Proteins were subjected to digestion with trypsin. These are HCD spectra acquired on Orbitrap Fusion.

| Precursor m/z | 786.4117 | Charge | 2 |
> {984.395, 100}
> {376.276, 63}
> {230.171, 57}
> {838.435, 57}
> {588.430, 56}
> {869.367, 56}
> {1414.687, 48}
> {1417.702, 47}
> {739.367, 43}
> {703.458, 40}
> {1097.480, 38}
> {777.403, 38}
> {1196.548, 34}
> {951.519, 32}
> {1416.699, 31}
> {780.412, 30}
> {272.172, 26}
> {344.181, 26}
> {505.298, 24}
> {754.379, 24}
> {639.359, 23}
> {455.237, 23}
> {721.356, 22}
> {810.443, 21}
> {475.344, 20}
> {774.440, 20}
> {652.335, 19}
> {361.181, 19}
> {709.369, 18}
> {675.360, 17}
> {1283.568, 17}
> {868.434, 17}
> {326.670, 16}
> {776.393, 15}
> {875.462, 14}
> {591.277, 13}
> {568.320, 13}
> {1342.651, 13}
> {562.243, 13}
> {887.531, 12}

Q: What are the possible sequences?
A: (+229.16)-GSGC(+57.02)YDDLVK(+229.16) (very strong)

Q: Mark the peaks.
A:
230.17 whole tag
376.28 y1
475.34 y2
588.43 y3
591.28 b4
703.46 y4
777.40 precursor-H2O++
869.37 b6
984.40 b7
1097.48 b8
1196.55 b9